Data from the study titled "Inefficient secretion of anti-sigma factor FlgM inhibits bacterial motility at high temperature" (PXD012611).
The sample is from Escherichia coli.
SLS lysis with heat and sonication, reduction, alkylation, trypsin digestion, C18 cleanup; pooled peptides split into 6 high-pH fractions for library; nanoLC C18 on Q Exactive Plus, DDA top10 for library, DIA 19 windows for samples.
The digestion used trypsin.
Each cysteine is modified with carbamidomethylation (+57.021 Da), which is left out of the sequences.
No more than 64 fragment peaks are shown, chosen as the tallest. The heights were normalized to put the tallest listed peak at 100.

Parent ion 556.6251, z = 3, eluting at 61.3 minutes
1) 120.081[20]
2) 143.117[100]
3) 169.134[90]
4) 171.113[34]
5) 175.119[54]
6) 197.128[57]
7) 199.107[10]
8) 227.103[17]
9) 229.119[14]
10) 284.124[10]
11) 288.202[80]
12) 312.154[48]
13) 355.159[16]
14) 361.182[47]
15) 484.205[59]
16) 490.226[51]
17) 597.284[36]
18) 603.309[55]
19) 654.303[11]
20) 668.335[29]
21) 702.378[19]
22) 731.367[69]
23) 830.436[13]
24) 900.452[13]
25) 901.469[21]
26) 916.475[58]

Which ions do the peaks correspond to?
[(143.12, "a(2)"), (731.37, "y(6)"), (484.21, "int PEGAE"), (603.31, "y(5)"), (175.12, "y(1)"), (490.23, "y(4)"), (361.18, "y(3)"), (597.28, "int PEGAEI"), (171.11, "b(2)"), (901.47, "y(8)"), (227.10, "int PE"), (355.16, "int PEGA"), (830.44, "y(7)"), (654.30, "b(7)"), (284.12, "int PEG"), (199.11, "int PE-CO")]

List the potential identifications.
{"GLPEGAEIAVQLEGER": 0.99}